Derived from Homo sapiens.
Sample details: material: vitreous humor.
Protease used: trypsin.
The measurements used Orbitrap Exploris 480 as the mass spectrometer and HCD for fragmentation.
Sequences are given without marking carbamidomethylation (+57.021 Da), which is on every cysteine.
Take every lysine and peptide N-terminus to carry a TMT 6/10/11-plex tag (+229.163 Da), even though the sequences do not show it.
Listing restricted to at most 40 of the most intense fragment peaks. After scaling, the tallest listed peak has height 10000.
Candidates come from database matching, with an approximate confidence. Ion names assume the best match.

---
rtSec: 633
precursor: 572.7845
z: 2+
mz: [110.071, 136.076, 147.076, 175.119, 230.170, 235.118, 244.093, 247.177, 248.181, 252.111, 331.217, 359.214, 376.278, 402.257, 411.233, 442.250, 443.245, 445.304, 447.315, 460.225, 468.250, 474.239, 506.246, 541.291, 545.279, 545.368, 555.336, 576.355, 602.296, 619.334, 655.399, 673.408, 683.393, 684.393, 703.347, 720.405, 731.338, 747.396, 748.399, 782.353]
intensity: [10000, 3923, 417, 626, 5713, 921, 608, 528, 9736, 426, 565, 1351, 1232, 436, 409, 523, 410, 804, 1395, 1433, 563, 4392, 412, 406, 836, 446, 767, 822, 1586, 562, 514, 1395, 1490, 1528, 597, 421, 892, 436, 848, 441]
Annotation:
y1 +Q	147.076
b1 +E	359.214
b2 +M[Oxidation]	506.246
b3 +L	619.334
b4 +Q	747.396
y2-17	244.093
b2-64	442.250
b3-64	555.336
b4-64	683.393
a1	331.217
imm(H)	110.071
intact tag	230.170
Proposed peptide: EM[Oxidation]LQHNQ, probability 55%; something unlisted, probability 45%